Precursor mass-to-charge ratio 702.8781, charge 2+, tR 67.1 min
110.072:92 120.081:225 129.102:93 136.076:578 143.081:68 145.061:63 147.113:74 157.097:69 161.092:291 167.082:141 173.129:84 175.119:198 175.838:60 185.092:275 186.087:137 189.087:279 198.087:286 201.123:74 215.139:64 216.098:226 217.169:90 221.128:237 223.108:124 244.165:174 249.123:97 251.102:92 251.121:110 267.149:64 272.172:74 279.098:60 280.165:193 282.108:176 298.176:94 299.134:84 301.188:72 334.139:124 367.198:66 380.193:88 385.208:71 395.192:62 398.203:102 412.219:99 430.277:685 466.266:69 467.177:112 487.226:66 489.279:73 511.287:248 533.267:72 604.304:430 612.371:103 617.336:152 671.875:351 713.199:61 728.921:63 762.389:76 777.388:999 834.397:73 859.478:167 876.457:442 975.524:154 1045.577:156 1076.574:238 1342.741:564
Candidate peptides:
1. GSALTVVPFNQGSK	0.99
Modified residues: none | Formula: C62H101N17O20 | Theoretical neutral mass: 1403.7409 Da | Precursor mass error: +0.5 ppm | Bonds covered: 8 of 13 | Source protein: Fatty acid synthase subunit alpha (A0A0F7SEZ3) | Position in protein: 907-920 | Neutral mass: 1403.742 Da | Order taken from the database: G1-S2, P8-F9, N10-S13
Ion assignments: 120.081 [imm F]; 129.102 [y1-H2O]; 145.061 [b2]; 147.113 [y1]; 198.087 [b3-H2O]; 216.098 [b3]; 380.193 [y7-H2O(2+)]; 412.219 [b5-H2O]; 487.226 [internal PFNQ]; 511.287 [b6-H2O]; 533.267 [y5]; 777.388 [y7]; 876.457 [y8]; 975.524 [y9]; 1076.574 [y10]

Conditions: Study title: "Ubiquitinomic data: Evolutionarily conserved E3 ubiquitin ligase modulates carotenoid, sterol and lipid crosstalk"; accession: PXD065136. Sample origin: Phaffia rhodozyma. Experimental condition: strain: CBS 6938; material: cells; time: 12 h culture; extract: K-ε-GG ubiquitin remnant peptide enrichment. The protein sample was treated with trypsin for digestion. Peptides were fragmented with HCD and the spectra were recorded on Q Exactive HF-X.